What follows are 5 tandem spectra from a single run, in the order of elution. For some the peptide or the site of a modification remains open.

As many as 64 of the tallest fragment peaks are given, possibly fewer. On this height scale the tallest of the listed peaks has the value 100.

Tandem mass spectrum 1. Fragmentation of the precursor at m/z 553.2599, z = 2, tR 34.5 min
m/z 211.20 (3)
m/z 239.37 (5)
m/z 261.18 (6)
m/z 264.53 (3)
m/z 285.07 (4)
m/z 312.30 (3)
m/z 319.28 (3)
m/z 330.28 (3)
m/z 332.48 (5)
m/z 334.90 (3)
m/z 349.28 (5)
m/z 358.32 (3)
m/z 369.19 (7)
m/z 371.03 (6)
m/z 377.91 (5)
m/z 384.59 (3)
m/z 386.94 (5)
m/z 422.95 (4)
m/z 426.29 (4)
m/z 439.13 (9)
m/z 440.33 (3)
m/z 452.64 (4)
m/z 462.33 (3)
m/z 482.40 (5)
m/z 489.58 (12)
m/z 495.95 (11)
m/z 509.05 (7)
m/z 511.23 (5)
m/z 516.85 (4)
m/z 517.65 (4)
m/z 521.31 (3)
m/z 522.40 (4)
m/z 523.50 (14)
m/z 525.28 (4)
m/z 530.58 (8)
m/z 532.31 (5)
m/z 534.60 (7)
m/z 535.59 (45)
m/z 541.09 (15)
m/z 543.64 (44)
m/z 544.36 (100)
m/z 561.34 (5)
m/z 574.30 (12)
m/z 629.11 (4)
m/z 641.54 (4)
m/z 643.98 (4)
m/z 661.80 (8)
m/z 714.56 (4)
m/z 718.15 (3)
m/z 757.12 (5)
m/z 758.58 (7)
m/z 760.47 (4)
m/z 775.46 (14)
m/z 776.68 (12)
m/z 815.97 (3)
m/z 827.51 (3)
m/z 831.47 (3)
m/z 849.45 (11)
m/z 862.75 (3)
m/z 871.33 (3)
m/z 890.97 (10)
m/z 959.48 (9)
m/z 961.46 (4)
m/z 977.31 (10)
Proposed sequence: KQNSSPDSDK
Probability: 0.65
Runners-up: n/a
Matched peaks: {"y3": 349.28, "b3": 371.03, "y9++": 489.58, "parent-H2O++": 544.36, "b7": 757.12, "y8": 849.45, "b9": 959.48, "y9": 977.31}

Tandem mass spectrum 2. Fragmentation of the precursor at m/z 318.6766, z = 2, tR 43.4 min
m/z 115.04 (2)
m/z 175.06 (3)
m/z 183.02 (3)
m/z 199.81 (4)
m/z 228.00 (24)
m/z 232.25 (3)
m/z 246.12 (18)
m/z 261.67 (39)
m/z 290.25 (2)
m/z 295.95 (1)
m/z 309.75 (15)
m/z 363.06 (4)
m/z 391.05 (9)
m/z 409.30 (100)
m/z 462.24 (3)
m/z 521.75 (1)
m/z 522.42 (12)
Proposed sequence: no reliable match

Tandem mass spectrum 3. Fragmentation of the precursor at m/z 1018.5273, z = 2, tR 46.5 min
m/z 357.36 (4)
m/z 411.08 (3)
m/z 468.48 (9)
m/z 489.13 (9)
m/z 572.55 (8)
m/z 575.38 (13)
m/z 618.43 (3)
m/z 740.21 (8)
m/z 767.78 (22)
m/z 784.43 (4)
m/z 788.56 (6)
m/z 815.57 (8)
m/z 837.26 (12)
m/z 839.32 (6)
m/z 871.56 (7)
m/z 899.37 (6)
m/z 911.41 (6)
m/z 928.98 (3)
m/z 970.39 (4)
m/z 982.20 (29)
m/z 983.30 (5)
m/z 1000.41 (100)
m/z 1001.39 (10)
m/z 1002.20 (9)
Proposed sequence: not identified

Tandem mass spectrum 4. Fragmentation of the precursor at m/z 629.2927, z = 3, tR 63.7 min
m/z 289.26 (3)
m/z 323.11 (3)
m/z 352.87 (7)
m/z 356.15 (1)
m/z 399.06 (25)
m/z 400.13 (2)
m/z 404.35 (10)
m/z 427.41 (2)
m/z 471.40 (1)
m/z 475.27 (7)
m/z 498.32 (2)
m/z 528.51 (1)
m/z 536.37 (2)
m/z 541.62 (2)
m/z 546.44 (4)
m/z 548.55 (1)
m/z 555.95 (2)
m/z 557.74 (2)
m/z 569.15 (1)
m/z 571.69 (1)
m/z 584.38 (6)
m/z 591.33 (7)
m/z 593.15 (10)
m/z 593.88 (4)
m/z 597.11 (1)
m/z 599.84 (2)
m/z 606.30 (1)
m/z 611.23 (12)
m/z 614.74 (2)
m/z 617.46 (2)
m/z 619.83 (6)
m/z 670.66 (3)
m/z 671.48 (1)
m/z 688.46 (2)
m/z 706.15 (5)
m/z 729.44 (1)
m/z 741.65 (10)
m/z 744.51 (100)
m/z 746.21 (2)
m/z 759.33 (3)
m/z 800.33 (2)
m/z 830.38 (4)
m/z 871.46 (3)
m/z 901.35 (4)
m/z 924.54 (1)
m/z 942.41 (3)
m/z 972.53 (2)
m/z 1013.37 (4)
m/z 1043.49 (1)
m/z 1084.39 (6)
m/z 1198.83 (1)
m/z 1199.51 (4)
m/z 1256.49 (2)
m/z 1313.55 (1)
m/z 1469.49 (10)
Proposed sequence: no reliable match

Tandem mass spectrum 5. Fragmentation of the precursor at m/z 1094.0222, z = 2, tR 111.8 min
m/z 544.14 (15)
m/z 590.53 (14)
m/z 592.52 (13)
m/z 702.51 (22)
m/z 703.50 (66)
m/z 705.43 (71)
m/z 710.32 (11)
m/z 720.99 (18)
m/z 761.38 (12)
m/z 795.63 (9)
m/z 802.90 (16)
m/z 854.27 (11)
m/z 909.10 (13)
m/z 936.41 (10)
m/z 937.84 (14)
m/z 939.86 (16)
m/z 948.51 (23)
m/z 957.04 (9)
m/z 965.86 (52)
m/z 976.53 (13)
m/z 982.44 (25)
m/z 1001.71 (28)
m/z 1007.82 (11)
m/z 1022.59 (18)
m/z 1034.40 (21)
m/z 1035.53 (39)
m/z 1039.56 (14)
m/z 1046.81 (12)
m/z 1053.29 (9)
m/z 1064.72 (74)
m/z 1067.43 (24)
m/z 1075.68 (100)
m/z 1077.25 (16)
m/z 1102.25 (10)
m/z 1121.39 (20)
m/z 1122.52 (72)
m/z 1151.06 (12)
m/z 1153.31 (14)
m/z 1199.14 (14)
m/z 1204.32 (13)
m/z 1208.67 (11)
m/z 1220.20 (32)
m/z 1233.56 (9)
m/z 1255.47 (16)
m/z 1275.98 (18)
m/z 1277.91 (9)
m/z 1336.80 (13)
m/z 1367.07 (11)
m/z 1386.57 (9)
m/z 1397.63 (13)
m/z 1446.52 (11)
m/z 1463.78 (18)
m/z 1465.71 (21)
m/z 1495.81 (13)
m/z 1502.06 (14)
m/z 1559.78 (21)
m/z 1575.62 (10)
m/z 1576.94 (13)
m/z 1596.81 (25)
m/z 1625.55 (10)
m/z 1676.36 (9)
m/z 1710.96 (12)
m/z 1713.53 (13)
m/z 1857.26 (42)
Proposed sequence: unknown

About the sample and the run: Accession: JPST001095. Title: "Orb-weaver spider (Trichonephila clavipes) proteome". Sample from Trichonephila clavipes. Dragline silk proteins analysed by LC-MS/MS on an LTQ Orbitrap. Sample details: material: dragline silk. Enzyme used for proteolysis: trypsin. The experiment used LTQ Orbitrap as its mass spectrometer. Fragment m/z values are accurate only to about 0.5.